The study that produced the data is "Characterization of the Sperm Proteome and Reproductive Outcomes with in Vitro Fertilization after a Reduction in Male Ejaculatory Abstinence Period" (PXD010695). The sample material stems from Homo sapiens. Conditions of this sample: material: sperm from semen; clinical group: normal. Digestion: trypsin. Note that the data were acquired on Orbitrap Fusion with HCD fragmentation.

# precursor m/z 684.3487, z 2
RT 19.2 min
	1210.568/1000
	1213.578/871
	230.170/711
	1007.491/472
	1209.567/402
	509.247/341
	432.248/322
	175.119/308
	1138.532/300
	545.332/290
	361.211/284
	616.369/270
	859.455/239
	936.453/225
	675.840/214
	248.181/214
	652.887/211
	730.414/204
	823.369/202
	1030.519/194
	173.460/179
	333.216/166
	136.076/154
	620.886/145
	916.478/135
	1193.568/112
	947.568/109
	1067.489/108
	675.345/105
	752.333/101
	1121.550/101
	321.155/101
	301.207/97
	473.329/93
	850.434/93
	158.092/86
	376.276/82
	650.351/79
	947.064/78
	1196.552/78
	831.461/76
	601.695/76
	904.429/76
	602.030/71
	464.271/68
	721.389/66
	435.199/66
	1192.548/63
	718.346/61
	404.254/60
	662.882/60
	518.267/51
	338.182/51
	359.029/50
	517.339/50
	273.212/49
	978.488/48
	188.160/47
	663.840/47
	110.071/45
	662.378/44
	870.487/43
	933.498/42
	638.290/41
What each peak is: {"136.076": "immonium Y", "158.092": "y1-NH3", "175.119": "y1", "230.170": "cleaved tag", "321.155": "y2-NH3", "333.216": "a1", "338.182": "y2", "361.211": "b1", "404.254": "a2", "432.248": "b2", "435.199": "y3-NH3", "509.247": "y4", "517.339": "a3", "545.332": "b3", "616.369": "b4", "638.290": "y5", "675.345": "prec-H2O 2+", "675.840": "prec-NH3 2+", "730.414": "b5", "752.333": "y6", "823.369": "y7", "831.461": "a6", "859.455": "b6", "916.478": "b7", "936.453": "y8", "1007.491": "y9", "1030.519": "b8"}
Likeliest peptide: (tmt)-MALANEGNYR, confident, 99%
Modified residues: a TMT 6/10/11-plex tag on the N-terminus
Precursor mass error: -2.8 ppm
Share of listed intensity explained: 51%
Cleavages seen: 9 of 9
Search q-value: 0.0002
Protein: Glutamine-dependent NAD(+) synthetase (NADSYN1, Q6IA69)
Precursor neutral mass: 1366.683 Da